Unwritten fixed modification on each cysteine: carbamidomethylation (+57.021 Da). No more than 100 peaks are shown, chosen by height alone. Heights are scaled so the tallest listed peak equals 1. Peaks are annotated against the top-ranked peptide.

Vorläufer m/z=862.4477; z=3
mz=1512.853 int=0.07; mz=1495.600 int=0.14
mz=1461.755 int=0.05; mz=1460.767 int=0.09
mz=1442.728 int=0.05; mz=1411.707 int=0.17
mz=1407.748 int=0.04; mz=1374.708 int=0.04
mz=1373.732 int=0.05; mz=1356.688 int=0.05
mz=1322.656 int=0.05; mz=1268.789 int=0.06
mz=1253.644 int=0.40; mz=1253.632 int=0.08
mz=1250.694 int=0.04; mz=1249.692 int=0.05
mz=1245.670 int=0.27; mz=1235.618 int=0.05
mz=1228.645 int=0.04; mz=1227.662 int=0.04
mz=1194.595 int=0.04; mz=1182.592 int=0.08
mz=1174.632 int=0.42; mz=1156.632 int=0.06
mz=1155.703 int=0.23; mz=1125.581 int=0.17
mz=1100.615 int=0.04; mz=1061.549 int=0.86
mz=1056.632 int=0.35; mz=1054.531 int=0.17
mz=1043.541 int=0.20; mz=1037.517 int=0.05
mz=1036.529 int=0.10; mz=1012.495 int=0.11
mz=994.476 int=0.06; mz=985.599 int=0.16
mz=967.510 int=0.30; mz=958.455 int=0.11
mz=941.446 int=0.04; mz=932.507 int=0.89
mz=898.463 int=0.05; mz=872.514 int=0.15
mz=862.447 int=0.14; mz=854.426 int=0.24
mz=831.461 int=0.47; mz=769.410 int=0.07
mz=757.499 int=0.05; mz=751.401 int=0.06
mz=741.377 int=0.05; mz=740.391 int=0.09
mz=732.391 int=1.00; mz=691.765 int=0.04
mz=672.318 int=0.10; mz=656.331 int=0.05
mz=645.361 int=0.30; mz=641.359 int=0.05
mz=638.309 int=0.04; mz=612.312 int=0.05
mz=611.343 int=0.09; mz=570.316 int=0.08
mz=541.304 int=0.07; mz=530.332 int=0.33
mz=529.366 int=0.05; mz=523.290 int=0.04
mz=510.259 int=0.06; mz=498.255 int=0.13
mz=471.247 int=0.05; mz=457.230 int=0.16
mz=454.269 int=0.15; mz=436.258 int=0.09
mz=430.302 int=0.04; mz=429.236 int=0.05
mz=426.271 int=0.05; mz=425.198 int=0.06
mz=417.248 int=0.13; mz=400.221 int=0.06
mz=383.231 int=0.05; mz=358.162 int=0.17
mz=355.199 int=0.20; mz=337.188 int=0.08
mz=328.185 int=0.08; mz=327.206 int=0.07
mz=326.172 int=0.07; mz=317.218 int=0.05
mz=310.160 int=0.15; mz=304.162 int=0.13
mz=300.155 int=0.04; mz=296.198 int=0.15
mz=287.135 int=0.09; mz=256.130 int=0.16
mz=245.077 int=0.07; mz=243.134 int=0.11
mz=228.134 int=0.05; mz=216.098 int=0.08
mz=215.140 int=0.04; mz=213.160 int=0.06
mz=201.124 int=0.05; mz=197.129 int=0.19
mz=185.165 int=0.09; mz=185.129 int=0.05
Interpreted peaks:
| m/z | ion |
|---|---|
| 304.162 | y2 +ER |
| 417.248 | y3 +L |
| 530.332 | y4 +L |
| 645.361 | y5 +D |
| 732.391 | y6 +S |
| 831.461 | y7 +V |
| 932.507 | y8 +T |
| 1061.549 | y9 +E |
| 1174.632 | y10 +L |
| 1245.670 | y11 +A |
| 1373.732 | y12 +Q |
| 1460.767 | y13 +S |
| 256.130 | b3 +SAP |
| 355.199 | b4 +V |
| 454.269 | b5 +V |
| 541.304 | b6 +S |
| 656.331 | b7 +D |
| 769.410 | b8 +I |
| 898.463 | b9 +E |
| 1012.495 | b10 +N |
| 1125.581 | b11 +L |
| 1411.707 | b14 +SQA |
| 287.135 | y2-17 |
| 400.221 | y3-17 |
| 1043.541 | y9-18 |
| 1156.632 | y10-18 |
| 1227.662 | y11-18 |
| 1228.645 | y11-17 |
| 337.188 | b4-18 |
| 436.258 | b5-18 |
| 523.290 | b6-18 |
| 638.309 | b7-18 |
| 751.401 | b8-18 |
| 994.476 | b10-18 |
| 1194.595 | b12-18 |
| 1322.656 | b13-18 |
| 228.134 | a3 |
| 327.206 | a4 |
| 426.271 | a5 |
| 862.447 | prec(3+) |
| 185.129 | internal AL |
| 197.129 | internal PV |
| 201.124 | internal LS |
| 215.140 | internal IE-28 |
| 216.098 | internal SQ |
| 243.134 | internal IE |
| 296.198 | internal PVV |
| 358.162 | internal DIE |
| 383.231 | internal PVVS |
| 429.236 | internal SDLL |
| 471.247 | internal DLLE |
| 498.255 | internal PVVSD |
| 611.343 | internal PVVSDI |
Assignment: SAPVVSDIENLSQALETVSDLLER (firm, 99%)
PTMs: none
Precursor error: -0.7 ppm
Source protein: Eukaryotic translation initiation factor 3 subunit F (SMACR_02708, A0A8S9A052)
Protein's organism: Sordaria macrospora
Observed mass: 2584.321 Da
Order taken from the database: S1-P3, E23-R24

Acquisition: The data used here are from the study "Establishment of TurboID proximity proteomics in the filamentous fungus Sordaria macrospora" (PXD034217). The sample material stems from Sordaria macrospora. The sample: material: mycelium; medium: Sordaria Westergaard's medium with 50 nM biotin and 40 mg/L arginine; time: 4 days growth; treatment: biotin boost 10 µM, 30 min; extract: biotin affinity purification (Strep-Tactin). Protease: trypsin. Spectrometer: Q Exactive HF. Fragment peaks have been charge-reduced to 1+ wherever their charge could be determined.